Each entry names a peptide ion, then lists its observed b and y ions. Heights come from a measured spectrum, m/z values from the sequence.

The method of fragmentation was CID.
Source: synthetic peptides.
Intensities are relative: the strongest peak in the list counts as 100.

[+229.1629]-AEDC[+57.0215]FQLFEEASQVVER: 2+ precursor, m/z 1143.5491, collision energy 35
403.230;3 [y3]
430.250;15 [b2]
502.298;4 [y4]
545.277;72 [b3]
597.293;1 [y10^2]
630.357;4 [y5]
705.307;22 [b4]
717.389;22 [y6]
717.865;2 [y12^2]
788.426;49 [y7]
791.399;1 [y13^2]
852.376;18 [b5]
917.469;38 [y8]
928.928;2 [y15^2]
980.435;56 [b6]
1046.511;39 [y9]
1093.519;63 [b7]
1193.580;54 [y10]
1240.587;39 [b8]
1306.664;46 [y11]
1369.630;49 [b9]
1434.722;20 [y12]
1498.672;35 [b10]
1569.709;17 [b11]
1581.791;21 [y13]
1656.741;5 [b12]
1741.821;100 [y14]
1784.800;7 [b13]
1856.848;17 [y15]
1883.868;7 [b14]
1982.937;6 [b15]
1985.891;9 [y16]

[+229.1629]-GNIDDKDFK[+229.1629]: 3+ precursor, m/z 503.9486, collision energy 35
262.176;1 [y2^2]
287.192;1 [b1]
319.689;1 [y3^2]
376.276;55 [y1]
383.737;24 [y4^2]
401.235;10 [b2]
436.737;7 [b6^2]
441.250;100 [y5^2]
494.251;69 [b7^2]
498.764;14 [y6^2]
514.319;12 [b3]
523.344;61 [y2]
555.306;2 [y7^2]
567.785;15 [b8^2]
612.327;4 [y8^2]
629.346;86 [b4]
638.371;75 [y3]
744.373;35 [b5]
766.466;2 [y4]
872.468;4 [b6]
881.493;1 [y5]

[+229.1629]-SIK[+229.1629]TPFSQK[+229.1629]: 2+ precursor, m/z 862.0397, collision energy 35
317.202;9 [b1]
376.276;53 [y1]
430.286;8 [b2]
444.800;1 [b4^2]
504.334;26 [y2]
566.860;3 [b6^2]
591.366;21 [y3]
610.376;4 [b7^2]
647.400;18 [y7^2]
674.405;10 [b8^2]
703.942;27 [y8^2]
738.435;9 [y4]
787.544;58 [b3]
835.488;100 [y5]
888.592;35 [b4]
936.535;43 [y6]
985.645;1 [b5]
1132.713;15 [b6]
1219.745;7 [b7]
1293.793;22 [y7]
1347.804;17 [b8]
1406.877;9 [y8]